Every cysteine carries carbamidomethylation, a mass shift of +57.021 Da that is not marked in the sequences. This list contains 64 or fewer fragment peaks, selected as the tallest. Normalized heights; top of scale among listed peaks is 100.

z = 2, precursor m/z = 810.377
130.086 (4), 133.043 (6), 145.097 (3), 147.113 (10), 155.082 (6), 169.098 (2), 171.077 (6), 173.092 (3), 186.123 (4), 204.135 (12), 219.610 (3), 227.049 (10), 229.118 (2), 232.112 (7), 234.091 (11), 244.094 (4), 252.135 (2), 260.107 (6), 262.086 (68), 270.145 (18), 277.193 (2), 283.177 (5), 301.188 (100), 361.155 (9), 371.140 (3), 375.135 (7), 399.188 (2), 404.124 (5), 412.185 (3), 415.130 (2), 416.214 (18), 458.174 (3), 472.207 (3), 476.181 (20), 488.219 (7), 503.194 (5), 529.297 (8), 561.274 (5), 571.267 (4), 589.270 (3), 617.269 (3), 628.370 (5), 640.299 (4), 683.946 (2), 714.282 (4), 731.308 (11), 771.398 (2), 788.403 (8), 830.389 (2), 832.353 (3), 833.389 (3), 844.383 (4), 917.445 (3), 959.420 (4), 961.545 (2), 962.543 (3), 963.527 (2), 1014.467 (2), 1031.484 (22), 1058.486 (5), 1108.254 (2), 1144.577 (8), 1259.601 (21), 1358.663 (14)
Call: TCVDINECVLDPGK 99%
Modified residues: only the fixed ones
Molecular formula: C66H110N18O25S2
Monoisotopic mass: 1618.7331 Da
Explained intensity: 79%
Protein match: Fibrillin-1 (Fbn1, Q61554)
Organism: Mus musculus
Order not fixed by the main ion series: T1-C2
Fragment annotation: 130.086 -> y1-NH3, 133.043 -> immonium C(cam), 147.113 -> y1, 155.082 -> int PG, 186.123 -> y2-H2O, 204.135 -> y2, 229.118 -> int DI, 232.112 -> int CV-CO, 234.091 -> a2, 244.094 -> int NE, 260.107 -> int CV, 262.086 -> b2, 283.177 -> y3-H2O, 301.188 -> y3, 361.155 -> b3, 375.135 -> int CVD, 399.188 -> y4-NH3, 404.124 -> int NEC, 416.214 -> y4, 458.174 -> b4-H2O, 472.207 -> int DINE, 476.181 -> b4, 488.219 -> int CVDI, 503.194 -> int NECV, 529.297 -> y5, 561.274 -> a5, 589.270 -> b5, 628.370 -> y6, 788.403 -> y7, 832.353 -> b7, 917.445 -> y8, 1014.467 -> y9-NH3, 1031.484 -> y9, 1144.577 -> y10, 1259.601 -> y11, 1358.663 -> y12

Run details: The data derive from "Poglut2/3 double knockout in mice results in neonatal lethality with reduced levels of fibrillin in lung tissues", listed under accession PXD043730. Sample from Mus musculus. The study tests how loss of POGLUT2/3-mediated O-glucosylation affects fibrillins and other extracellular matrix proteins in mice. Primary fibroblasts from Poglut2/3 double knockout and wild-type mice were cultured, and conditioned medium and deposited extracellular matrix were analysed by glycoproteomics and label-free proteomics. Enzymatic digestion was performed using trypsin. Spectra were acquired by HCD fragmentation; the instrument was Q Exactive.